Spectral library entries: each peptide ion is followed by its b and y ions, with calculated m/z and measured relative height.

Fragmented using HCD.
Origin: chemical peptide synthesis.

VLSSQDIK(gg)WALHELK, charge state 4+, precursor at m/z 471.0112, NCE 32
(147.113 41) "y1"
(213.160 46) "b2"
(260.197 45) "y2"
(263.653 10) "y4^2+"
(320.195 5) "y5^2+"
(355.713 7) "y6^2+"
(389.239 24) "y3"
(417.912 4) "y9^3+"
(448.753 16) "y7^2+"
(493.269 21) "b8^2+"
(526.298 84) "y4"
(527.951 13) "y12^3+"
(556.962 5) "y13^3+"
(569.822 64) "y8^2+"
(626.364 33) "y9^2+"
(630.309 8) "b6"
(639.382 66) "y5"
(683.878 65) "y10^2+"
(710.420 90) "y6"
(747.907 24) "y11^2+"
(791.423 40) "y12^2+"
(834.939 40) "y13^2+"
(896.499 100) "y7"
(1138.637 31) "y8"
(1251.721 4) "y9"
(1366.748 9) "y10"

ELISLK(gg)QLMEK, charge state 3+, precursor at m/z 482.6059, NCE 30
(147.113 57) "y1"
(243.134 36) "b2"
(276.155 54) "y2"
(407.196 79) "y3"
(443.250 53) "b4"
(445.742 67) "y6^2+"
(502.284 45) "y7^2+"
(520.280 87) "y4"
(545.800 75) "y8^2+"
(556.334 8) "b5"
(602.342 33) "y9^2+"
(648.339 100) "y5"
(650.352 8) "b10^2+"
(890.476 69) "y6"
(1003.560 12) "y7"
(1090.593 16) "y8"

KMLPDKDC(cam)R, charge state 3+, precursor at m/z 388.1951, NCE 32
(175.119 10) "y1"
(260.143 3) "b2"
(289.639 6) "y4^2+"
(335.150 100) "y2"
(347.153 7) "y5^2+"
(373.227 9) "b3"
(395.679 73) "y6^2+"
(450.177 32) "y3"
(452.221 9) "y7^2+"
(578.271 31) "y4"
(693.298 33) "y5"
(790.351 58) "y6"
(903.435 4) "y7"

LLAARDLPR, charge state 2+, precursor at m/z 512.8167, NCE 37
(175.119 57) "y1"
(227.175 38) "b2"
(272.172 23) "y2"
(298.213 7) "b3"
(320.692 2) "b6^2+"
(328.696 2) "y5^2+"
(364.214 4) "y6^2+"
(385.256 96) "y3"
(399.733 10) "y7^2+"
(456.275 12) "y8^2+"
(500.283 19) "y4"
(525.351 11) "b5"
(640.378 100) "b6"
(727.421 2) "y6"
(753.462 20) "b7"
(798.458 6) "y7"
(850.515 7) "b8"

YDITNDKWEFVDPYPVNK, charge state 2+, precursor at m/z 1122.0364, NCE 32
(147.113 2) "y1"
(261.156 37) "y2"
(279.098 13) "b2"
(360.224 4) "y3"
(392.182 6) "b3"
(457.277 100) "y4"
(493.229 5) "b4"
(607.272 2) "b5"
(620.340 6) "y5"
(717.393 68) "y6"
(722.299 6) "b6"
(761.390 1) "y12^2+"
(763.844 2) "b12^2+"
(832.420 14) "y7"
(850.394 5) "b7"
(931.488 5) "y8"
(982.991 2) "y16^2+"
(1036.473 10) "b8"
(1078.557 8) "y9"
(1165.516 9) "b9"
(1207.599 7) "y10"
(1312.584 4) "b10"
(1393.679 10) "y11"
(1411.653 5) "b11"
(1521.774 2) "y12"
(1526.680 12) "b12"
(1636.801 1) "y13"
(1750.844 1) "y14"
(1786.796 3) "b14"

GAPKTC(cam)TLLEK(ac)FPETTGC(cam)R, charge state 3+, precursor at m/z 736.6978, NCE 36
(129.066 1) "b2"
(175.119 8) "y1"
(226.119 1) "b3"
(392.171 5) "y3"
(410.685 16) "y7^2+"
(455.261 2) "b5"
(493.219 7) "y4"
(594.266 28) "y5"
(615.292 1) "b6"
(716.340 6) "b7"
(723.309 14) "y6"
(820.362 100) "y7"
(829.424 10) "b8"
(942.508 7) "b9"
(967.430 25) "y8"
(1071.550 10) "b10"
(1137.536 6) "y9"
(1241.656 3) "b11"
(1266.578 6) "y10"

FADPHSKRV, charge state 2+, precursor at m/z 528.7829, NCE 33
(219.113 16) "b2"
(313.690 28) "y5^2+"
(334.140 11) "b3"
(362.217 100) "y6^2+"
(402.282 4) "y3"
(419.730 17) "y7^2+"
(455.249 16) "y8^2+"
(489.314 22) "y4"
(626.373 12) "y5"
(723.426 40) "y6"
(838.453 15) "y7"
(909.490 6) "y8"

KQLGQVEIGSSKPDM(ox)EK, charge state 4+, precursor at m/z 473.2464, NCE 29
(147.113 12) "y1"
(257.161 4) "b2"
(276.155 1) "y2"
(278.166 9) "b5^2+"
(318.139 1) "y5^2+"
(327.700 4) "b6^2+"
(369.850 2) "y10^3+"
(370.245 8) "b3"
(382.186 2) "y6^2+"
(423.191 6) "y3"
(425.702 5) "y7^2+"
(427.266 7) "b4"
(469.218 15) "y8^2+"
(497.729 100) "y9^2+"
(538.218 1) "y4"
(545.275 8) "y15^3+"
(554.271 70) "y10^2+"
(555.325 46) "b5"
(618.792 28) "y11^2+"
(635.271 40) "y5"
(654.393 27) "b6"
(668.327 8) "y12^2+"
(763.365 4) "y6"
(783.436 27) "b7"
(850.398 3) "y7"
(937.430 3) "y8"
(994.451 10) "y9"

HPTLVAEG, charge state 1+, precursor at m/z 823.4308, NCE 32
(235.119 100) "b2"
(276.119 6) "y3"
(336.167 4) "b3"
(375.187 3) "y4"
(449.251 8) "b4"
(548.319 13) "b5"
(619.356 7) "b6"
(686.372 8) "y7"
(748.399 3) "b7"

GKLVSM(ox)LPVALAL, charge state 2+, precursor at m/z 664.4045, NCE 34
(132.102 49) "y1"
(186.124 21) "b2"
(203.139 100) "y2"
(299.208 7) "b3"
(316.223 7) "y3"
(373.217 7) "b7^2+"
(387.260 2) "y4"
(398.276 17) "b4"
(421.744 35) "b8^2+"
(471.278 12) "b9^2+"
(485.308 3) "b5"
(506.797 26) "b10^2+"
(563.339 4) "b11^2+"
(583.381 5) "y6"
(632.344 10) "b6"
(745.428 46) "b7"
(842.480 3) "b8"
(941.549 23) "b9"
(1012.586 74) "b10"
(1125.670 14) "b11"
(1196.707 4) "b12"

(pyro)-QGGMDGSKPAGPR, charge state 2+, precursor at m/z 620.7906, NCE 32
(175.119 5) "y1"
(272.172 5) "y2"
(313.193 3) "y6^2+"
(329.193 11) "y3"
(357.123 10) "b4"
(385.219 34) "y8^2+"
(400.230 5) "y4"
(442.733 12) "y9^2+"
(472.150 11) "b5"
(497.283 100) "y5"
(508.253 3) "y10^2+"
(529.171 8) "b6"
(536.764 5) "y11^2+"
(616.203 4) "b7"
(625.378 15) "y6"
(712.410 10) "y7"
(769.432 25) "y8"
(884.458 16) "y9"
(912.388 1) "b10"

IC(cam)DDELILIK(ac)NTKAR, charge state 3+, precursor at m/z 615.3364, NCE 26
(175.119 1) "y1"
(246.156 2) "y2"
(274.122 15) "b2"
(374.251 1) "y3"
(380.227 2) "y6^2+"
(389.149 2) "b3"
(436.769 4) "y7^2+"
(475.299 1) "y4"
(493.311 7) "y8^2+"
(504.176 1) "b4"
(549.853 8) "y9^2+"
(589.342 7) "y5"
(606.395 8) "y10^2+"
(633.218 5) "b5"
(670.917 6) "y11^2+"
(728.430 14) "y12^2+"
(746.303 6) "b6"
(759.447 12) "y6"
(785.944 89) "y13^2+"
(859.387 5) "b7"
(865.959 100) "y14^2+"
(872.531 12) "y7"
(972.471 2) "b8"
(985.615 15) "y8"
(1098.699 6) "y9"
(1211.783 1) "y10"

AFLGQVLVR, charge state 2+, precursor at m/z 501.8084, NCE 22
(175.119 10) "y1"
(219.113 100) "b2"
(274.187 11) "y2"
(307.703 4) "y5^2+"
(332.197 25) "b3"
(387.271 15) "y3"
(389.218 6) "b4"
(392.756 55) "y7^2+"
(466.290 15) "y8^2+"
(486.340 18) "y4"
(517.277 4) "b5"
(614.398 13) "y5"
(616.345 4) "b6"
(671.420 90) "y6"
(729.429 3) "b7"
(784.504 75) "y7"
(828.498 2) "b8"

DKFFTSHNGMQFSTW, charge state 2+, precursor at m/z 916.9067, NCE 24
(205.097 56) "y1"
(244.129 22) "b2"
(306.145 100) "y2"
(391.198 26) "b3"
(393.177 19) "y3"
(538.266 22) "b4"
(540.245 26) "y4"
(583.258 8) "b10^2+"
(639.314 15) "b5"
(647.288 70) "b11^2+"
(668.304 16) "y5"
(720.822 99) "b12^2+"
(726.346 11) "b6"
(764.338 82) "b13^2+"
(814.862 92) "b14^2+"
(859.393 15) "y14^2+"
(863.405 27) "b7"
(977.448 22) "b8"
(1107.468 10) "y9"
(1165.510 37) "b10"
(1194.500 21) "y10"
(1293.568 36) "b11"
(1295.547 16) "y11"
(1440.636 15) "b12"
(1527.669 11) "b13"